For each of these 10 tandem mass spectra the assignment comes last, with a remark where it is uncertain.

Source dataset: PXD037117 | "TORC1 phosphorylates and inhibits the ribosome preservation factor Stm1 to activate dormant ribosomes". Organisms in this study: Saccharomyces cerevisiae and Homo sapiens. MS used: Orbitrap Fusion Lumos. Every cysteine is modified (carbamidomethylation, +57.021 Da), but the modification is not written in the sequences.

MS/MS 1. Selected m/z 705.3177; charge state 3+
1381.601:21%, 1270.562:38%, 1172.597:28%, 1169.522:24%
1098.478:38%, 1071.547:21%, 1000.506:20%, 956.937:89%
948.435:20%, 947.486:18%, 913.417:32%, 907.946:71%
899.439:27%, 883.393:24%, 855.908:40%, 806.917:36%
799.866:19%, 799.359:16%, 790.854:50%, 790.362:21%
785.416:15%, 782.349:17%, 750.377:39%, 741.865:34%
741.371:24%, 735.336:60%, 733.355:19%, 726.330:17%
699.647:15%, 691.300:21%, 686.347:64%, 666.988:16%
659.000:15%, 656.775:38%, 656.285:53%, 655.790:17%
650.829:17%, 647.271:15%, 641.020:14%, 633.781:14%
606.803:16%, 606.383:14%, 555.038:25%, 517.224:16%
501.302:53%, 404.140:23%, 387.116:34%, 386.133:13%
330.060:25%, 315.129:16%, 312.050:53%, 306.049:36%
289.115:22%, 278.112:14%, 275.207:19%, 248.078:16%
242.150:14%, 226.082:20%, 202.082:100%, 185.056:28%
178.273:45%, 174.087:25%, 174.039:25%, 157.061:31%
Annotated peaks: a(2) = 174.087; b(2)-NH3 = 185.056; b(2) = 202.082; y(4)-H2O²⁺ = 242.150; y(2) = 275.207; b(3) = 289.115; b(4)-H2O = 386.133; b(4)-NH3 = 387.116; b(4) = 404.140; y(4) = 501.302; b(5) = 517.224; y(12)-H3PO4²⁺ = 650.829; y(13)-H3PO4²⁺ = 686.347; y(12)-NH3²⁺ = 691.300; precursor-NH3³⁺ = 699.647; y(13)-H2O²⁺ = 726.330; y(13)²⁺ = 735.336; y(14)-H3PO4²⁺ = 750.377; y(7)-H3PO4 = 785.416; y(14)-H2O²⁺ = 790.362; y(14)-NH3²⁺ = 790.854; y(14)²⁺ = 799.359; y(14)²⁺+i = 799.866; y(15)-H3PO4²⁺ = 806.917; y(15)²⁺ = 855.908; y(7) = 883.393; y(17)-H3PO4²⁺ = 907.946; y(16)²⁺ = 913.417; y(17)-NH3²⁺ = 948.435; y(17)²⁺ = 956.937; y(9)-H3PO4 = 1000.506; y(10)-H3PO4 = 1071.547; y(9) = 1098.478; y(10) = 1169.522; y(11)-H3PO4 = 1172.597; y(11) = 1270.562; y(12)-NH3 = 1381.601
Putative peptide: SNSDLQAQTASQSQS[Phospho]PEKK - highly likely, 90%; or SNSDLQAQTASQS[Phospho]QSPEKK - less likely, 10%
The doubt is over which residue is modified.
Matched intensity: 65%

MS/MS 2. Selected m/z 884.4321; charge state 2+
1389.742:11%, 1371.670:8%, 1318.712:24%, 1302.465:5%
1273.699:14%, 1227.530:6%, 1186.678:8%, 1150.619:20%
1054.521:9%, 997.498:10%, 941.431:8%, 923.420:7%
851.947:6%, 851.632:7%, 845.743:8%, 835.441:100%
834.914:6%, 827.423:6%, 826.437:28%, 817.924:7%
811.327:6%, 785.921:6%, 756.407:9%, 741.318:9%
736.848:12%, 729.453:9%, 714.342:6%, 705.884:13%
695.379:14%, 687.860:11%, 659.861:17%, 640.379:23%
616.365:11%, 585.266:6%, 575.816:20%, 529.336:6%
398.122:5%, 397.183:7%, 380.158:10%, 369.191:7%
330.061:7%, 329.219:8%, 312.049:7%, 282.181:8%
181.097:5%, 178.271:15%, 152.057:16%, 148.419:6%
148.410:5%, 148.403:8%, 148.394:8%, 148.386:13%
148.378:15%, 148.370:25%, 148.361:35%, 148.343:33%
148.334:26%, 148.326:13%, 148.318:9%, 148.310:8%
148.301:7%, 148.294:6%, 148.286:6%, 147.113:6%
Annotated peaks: y(1) = 147.113; y(3)-H3PO4 = 329.219; a(4) = 369.191; b(4) = 397.183; y(5)-H3PO4 = 529.336; y(6)-H3PO4 = 616.365; y(13)-H3PO4²⁺ = 705.884; y(6) = 714.342; y(7)-H3PO4 = 729.453; b(7) = 741.318; y(14)-H3PO4²⁺ = 756.407; b(8)-NH3 = 811.327; y(7) = 827.423; precursor-H3PO4²⁺ = 835.441; b(9)-H2O = 923.420; b(9) = 941.431; b(10) = 1054.521; y(11)-H3PO4 = 1186.678; y(12)-H3PO4 = 1273.699; y(12) = 1371.670
Putative peptide: ASTHSEQSILSSIS[Phospho]LK - more likely than not, 80%; or ASTHSEQSILSS[Phospho]ISLK - less likely, 15%
The doubt is over which residue is modified.

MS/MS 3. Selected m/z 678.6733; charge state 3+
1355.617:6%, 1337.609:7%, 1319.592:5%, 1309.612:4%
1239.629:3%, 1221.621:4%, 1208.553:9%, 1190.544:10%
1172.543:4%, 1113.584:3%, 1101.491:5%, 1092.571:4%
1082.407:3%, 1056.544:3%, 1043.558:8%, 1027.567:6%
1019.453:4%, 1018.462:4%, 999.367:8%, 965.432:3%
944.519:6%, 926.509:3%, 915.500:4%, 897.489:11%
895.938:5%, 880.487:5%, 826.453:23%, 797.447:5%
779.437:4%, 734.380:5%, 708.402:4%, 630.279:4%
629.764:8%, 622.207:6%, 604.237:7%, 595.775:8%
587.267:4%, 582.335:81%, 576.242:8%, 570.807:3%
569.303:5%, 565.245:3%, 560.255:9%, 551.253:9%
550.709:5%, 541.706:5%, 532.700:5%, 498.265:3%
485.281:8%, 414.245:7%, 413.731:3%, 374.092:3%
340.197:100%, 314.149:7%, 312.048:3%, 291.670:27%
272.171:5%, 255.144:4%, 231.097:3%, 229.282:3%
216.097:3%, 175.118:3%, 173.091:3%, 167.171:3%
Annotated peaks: internal AT = 173.091; y(1) = 175.118; internal TN = 216.097; b(2) = 231.097; y(2)-NH3 = 255.144; y(2) = 272.171; y(6)²⁺ = 291.670; y(7)²⁺ = 340.197; y(8)²⁺ = 413.731; y(4) = 414.245; y(5) = 485.281; b(10)-H2O²⁺ = 560.255; y(6) = 582.335; b(11)-H2O²⁺ = 595.775; b(5)-H2O = 604.237; y(8) = 826.453; y(9) = 897.489; b(8) = 965.432; b(9)-H2O = 1018.462; b(9)-H2O+i = 1019.453; b(11)-H2O = 1190.544; b(11) = 1208.553; b(12)-H2O = 1337.609; b(12) = 1355.617
Putative peptide: ETT[Phospho]PIKTNATAFPPAAAPR - highly likely, 90%
Matched intensity: 64%

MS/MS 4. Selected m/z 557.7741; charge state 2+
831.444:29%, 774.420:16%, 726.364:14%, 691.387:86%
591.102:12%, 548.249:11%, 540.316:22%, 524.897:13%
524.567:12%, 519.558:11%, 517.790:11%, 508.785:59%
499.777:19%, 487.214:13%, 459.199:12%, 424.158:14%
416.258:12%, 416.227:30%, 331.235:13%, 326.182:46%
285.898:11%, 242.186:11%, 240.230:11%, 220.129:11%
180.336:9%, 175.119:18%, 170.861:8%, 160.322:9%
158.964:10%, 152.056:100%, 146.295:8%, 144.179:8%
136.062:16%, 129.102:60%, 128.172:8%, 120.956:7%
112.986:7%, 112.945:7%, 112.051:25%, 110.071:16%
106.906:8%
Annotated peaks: nothing assigned
Putative peptide: unassigned

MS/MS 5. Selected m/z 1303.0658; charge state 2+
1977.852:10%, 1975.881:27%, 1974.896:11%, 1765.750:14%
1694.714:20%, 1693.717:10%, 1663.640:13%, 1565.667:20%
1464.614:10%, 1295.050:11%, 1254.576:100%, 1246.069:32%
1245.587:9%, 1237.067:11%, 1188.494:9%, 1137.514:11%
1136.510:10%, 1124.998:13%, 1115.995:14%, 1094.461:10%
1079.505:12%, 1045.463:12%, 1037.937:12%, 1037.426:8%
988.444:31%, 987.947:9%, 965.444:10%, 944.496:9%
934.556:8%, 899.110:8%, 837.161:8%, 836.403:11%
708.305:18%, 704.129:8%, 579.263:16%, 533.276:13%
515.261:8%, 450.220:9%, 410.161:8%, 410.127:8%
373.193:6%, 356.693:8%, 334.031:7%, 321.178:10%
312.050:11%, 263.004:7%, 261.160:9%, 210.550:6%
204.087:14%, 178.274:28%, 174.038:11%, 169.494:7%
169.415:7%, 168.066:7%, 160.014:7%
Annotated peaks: b(2) = 261.160; y(3) = 321.178; y(4) = 450.220; b(5)-H2O = 515.261; b(5) = 533.276; y(5) = 579.263; y(6) = 708.305; y(7) = 836.403; y(8) = 965.444; y(18)-H3PO4²⁺ = 987.947; y(10) = 1136.510; b(21)-H3PO4²⁺ = 1137.514; y(15)-H3PO4 = 1693.717; y(15)-H3PO4+i = 1694.714; y(18)-H3PO4 = 1974.896
Putative peptide: LFGTNPIAETEES[Phospho]GNEKEEESSK - more likely than not, 70%; or LFGTNPIAET[Phospho]EESGNEKEEESSK - less likely, 30%
The doubt is over which residue is modified.

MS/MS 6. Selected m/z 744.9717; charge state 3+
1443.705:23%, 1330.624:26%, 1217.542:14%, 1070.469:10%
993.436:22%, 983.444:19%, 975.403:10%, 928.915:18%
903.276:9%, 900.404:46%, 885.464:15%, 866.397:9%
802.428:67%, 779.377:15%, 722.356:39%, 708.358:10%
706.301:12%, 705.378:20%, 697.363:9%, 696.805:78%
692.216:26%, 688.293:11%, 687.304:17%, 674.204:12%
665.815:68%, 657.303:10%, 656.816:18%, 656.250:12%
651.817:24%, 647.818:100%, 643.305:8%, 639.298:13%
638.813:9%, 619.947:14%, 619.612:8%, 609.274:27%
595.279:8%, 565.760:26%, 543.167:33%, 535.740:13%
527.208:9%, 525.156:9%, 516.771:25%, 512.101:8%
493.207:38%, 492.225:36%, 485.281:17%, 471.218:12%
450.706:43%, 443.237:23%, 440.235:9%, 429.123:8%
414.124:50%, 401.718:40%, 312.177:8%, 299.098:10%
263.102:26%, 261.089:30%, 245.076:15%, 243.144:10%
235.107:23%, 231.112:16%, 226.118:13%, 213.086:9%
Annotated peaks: b(2)-NH3 = 226.118; b(2) = 243.144; y(2)-H2O = 261.089; b(8)²⁺ = 471.218; b(4) = 485.281; internal NS[Phospho]DD = 512.101; b(9)²⁺ = 535.740; b(10)²⁺ = 609.274; b(11)-H2O²⁺ = 656.816; b(11)-NH3²⁺ = 657.303; b(11)²⁺ = 665.815; y(6)-H3PO4 = 692.216; b(6) = 697.363; b(12)²⁺ = 722.356; b(13)²⁺ = 779.377; y(7) = 903.276; b(16)-H3PO4²⁺ = 928.915; b(17)-H3PO4²⁺ = 993.436; b(9) = 1070.469; b(10) = 1217.542; b(11) = 1330.624; b(12) = 1443.705
Putative peptide: NKKNPDEDEFLINS[Phospho]DDEM - almost certain, 99%
Matched intensity: 31%

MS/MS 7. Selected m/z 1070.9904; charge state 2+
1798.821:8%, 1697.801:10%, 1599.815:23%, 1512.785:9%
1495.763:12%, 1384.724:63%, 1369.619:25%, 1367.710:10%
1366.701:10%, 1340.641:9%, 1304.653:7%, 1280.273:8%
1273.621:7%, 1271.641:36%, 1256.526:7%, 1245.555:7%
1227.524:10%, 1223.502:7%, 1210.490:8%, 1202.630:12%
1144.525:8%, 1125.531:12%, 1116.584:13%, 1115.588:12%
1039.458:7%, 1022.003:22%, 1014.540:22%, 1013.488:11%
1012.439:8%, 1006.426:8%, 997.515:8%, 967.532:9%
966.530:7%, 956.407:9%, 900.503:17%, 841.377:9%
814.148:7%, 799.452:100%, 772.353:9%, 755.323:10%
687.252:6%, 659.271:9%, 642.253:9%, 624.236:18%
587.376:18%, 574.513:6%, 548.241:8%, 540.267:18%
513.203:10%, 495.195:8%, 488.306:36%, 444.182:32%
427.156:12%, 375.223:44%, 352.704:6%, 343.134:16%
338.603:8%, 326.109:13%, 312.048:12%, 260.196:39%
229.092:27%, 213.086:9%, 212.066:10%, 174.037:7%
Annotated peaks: b(2)-NH3 = 212.066; internal PD = 213.086; b(2) = 229.092; y(2) = 260.196; b(3)-NH3 = 326.109; b(3) = 343.134; y(3) = 375.223; b(4)-NH3 = 427.156; b(4) = 444.182; y(4) = 488.306; b(5)-H2O = 513.203; internal PDVID = 540.267; y(5) = 587.376; b(6) = 659.271; b(7)-NH3 = 755.323; b(7) = 772.353; y(7) = 799.452; b(8)-H3PO4 = 841.377; y(8) = 900.503; y(9)-NH3 = 997.515; y(9) = 1014.540; precursor-H3PO4²⁺ = 1022.003; y(10) = 1115.588; y(10)+i = 1116.584; y(11) = 1202.630; y(12)-H3PO4 = 1271.641; y(12) = 1369.619; y(13)-H3PO4 = 1384.724; y(14)-H3PO4 = 1512.785; y(15)-H3PO4 = 1599.815; y(15) = 1697.801
Putative peptide: NNNTSQIS[Phospho]STNTPDVIDLK - highly likely, 95%
Matched intensity: 71%

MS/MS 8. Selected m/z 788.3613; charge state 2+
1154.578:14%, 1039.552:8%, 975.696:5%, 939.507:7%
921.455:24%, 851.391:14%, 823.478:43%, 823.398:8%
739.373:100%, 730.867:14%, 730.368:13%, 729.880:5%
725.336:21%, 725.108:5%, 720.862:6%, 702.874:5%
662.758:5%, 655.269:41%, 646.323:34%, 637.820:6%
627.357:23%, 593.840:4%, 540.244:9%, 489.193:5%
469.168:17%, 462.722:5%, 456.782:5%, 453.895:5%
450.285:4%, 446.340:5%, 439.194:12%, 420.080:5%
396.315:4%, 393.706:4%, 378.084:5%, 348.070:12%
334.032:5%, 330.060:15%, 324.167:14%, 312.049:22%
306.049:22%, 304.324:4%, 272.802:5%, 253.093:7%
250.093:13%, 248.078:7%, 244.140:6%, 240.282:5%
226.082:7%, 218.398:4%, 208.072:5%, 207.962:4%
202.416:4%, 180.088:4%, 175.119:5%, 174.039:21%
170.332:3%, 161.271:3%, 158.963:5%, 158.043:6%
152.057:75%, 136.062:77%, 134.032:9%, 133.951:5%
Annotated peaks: y(1) = 175.119; y(2)-H3PO4 = 244.140; internal HD = 253.093; b(3) = 324.167; b(4) = 439.194; internal HDTD = 469.168; b(5) = 540.244; y(6)-H3PO4 = 627.357; y(12)-H3PO4²⁺ = 646.323; b(6) = 655.269; y(6) = 725.336; precursor-H3PO4²⁺ = 739.373; a(8) = 823.398; y(8)-H3PO4 = 823.478; b(8) = 851.391; y(8) = 921.455; y(10)-H3PO4 = 1039.552; y(11)-H3PO4 = 1154.578
Putative peptide: SVHDTDPVPGTKS[Phospho]R - highly likely, 90%; or SVHDTDPVPGT[Phospho]KSR - less likely, 10%
The doubt is over which residue is modified.
Matched intensity: 46%

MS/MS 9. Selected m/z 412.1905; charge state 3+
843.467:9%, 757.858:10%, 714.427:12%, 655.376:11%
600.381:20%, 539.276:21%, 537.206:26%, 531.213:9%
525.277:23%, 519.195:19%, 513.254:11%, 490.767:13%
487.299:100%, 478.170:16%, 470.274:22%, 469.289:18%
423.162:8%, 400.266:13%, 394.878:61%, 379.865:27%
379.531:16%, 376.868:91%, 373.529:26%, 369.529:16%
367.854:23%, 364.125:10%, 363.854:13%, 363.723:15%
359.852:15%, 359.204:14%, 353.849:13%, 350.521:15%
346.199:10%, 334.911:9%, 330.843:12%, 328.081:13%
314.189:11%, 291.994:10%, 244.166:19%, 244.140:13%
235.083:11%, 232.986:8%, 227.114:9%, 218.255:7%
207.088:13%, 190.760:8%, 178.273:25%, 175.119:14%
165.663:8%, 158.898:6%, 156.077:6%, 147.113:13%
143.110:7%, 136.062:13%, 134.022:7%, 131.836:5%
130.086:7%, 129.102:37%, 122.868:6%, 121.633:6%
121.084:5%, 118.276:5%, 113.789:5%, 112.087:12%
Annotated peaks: imm R-NH3 = 112.087; y(1)-H2O = 129.102; y(1)-NH3 = 130.086; y(1) = 147.113; y(2) = 244.166; precursor-H3PO4³⁺ = 379.531; y(3) = 400.266; b(4)-H3PO4 = 423.162; y(4)-H2O = 469.289; y(4)-NH3 = 470.274; y(4) = 487.299; y(8)²⁺ = 490.767; y(9)-H3PO4²⁺ = 525.277; b(5)-H3PO4 = 537.206; y(5) = 600.381; y(6) = 714.427; y(7) = 843.467
Putative peptide: SS[Phospho]HENLSRPK - more likely than not, 75%; or S[Phospho]SHENLSRPK - less likely, 25%
The doubt is over which residue is modified.

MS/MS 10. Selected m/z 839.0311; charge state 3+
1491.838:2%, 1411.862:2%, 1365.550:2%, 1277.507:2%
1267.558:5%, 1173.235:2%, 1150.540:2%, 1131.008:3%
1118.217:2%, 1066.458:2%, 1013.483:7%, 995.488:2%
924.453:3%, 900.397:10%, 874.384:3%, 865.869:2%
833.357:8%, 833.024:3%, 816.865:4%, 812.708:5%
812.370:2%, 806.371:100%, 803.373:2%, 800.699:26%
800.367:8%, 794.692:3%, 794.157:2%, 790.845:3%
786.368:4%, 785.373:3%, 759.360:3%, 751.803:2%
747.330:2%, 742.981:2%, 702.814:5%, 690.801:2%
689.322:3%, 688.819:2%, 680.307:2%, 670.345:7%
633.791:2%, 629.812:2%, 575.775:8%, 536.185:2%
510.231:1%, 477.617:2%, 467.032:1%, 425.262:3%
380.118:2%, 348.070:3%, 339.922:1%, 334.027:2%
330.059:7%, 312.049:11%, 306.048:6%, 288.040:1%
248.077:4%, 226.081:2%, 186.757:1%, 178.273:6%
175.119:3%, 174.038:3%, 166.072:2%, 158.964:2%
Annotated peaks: nothing assigned
Putative peptide: not identified